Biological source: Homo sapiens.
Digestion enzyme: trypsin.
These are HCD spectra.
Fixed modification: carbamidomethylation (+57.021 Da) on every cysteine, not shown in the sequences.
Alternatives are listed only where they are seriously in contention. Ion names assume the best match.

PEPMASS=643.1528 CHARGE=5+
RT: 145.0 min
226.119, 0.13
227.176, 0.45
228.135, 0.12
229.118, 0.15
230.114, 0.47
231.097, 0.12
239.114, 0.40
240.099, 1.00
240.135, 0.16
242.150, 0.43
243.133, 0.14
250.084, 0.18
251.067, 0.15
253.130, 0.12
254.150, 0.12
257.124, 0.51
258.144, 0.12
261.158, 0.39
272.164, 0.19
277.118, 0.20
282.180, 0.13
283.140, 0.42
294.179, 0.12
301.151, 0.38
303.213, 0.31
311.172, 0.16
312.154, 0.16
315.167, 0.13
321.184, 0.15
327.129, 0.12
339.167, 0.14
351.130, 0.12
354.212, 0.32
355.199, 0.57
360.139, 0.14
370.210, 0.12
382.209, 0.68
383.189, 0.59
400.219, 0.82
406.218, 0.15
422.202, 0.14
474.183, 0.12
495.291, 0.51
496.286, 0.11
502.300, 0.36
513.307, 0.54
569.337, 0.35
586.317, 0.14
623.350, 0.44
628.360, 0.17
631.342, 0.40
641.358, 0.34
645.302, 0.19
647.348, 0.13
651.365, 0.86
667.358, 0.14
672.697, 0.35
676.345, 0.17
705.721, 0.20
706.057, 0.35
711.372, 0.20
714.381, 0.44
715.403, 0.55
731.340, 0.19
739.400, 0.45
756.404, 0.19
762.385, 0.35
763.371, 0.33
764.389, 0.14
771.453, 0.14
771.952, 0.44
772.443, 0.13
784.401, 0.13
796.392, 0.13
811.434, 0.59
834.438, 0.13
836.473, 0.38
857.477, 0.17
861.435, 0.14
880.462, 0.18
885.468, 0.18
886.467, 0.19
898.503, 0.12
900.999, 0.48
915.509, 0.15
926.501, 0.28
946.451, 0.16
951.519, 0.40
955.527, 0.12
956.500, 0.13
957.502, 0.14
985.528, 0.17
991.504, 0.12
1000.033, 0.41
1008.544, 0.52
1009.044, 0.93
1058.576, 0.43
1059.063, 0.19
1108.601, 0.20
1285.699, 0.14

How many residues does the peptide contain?
It contains 28 residues.

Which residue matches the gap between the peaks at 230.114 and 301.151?
gap=71.037; residue=alanine (A); residue mass=71.037

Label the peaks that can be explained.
{"b2": 230.114, "b3-H2O": 283.140, "b3": 301.151, "internal-TVN": 315.167, "internal-TEE": 360.139, "internal-LQQ": 370.210, "b4-H2O": 382.209, "b4-NH3": 383.189, "b4": 400.219, "internal-NTEE": 474.183, "b5-H2O": 495.291, "b5": 513.307, "b6-H2O": 623.350, "b6": 641.358, "y11^2": 651.365, "y17^3": 672.697, "y18^3": 705.721, "y18^3 13C": 706.057, "y12^2": 715.403, "y19^3": 739.400, "y13^2": 771.952, "y14^2": 836.473, "b8-NH3": 880.462, "y7-NH3": 898.503, "y15^2": 900.999, "y16^2": 951.519, "y17-NH3^2": 1000.033, "y17^2": 1008.544, "y17^2 13C": 1009.044, "y19^2": 1108.601}

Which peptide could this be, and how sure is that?
QTAVLQQQVTVNTEELKGTEVQLTELRR [firm, 99%]

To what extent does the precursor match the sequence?
Calculated m/z: 643.1514; error: +2.1 ppm.

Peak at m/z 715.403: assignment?
m/z 715.403 is identified as y12^2, representing the last 12 residues (KGTEVQLTELRR), charge 2+.

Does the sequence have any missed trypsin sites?
The count is 2, after K17 and R27.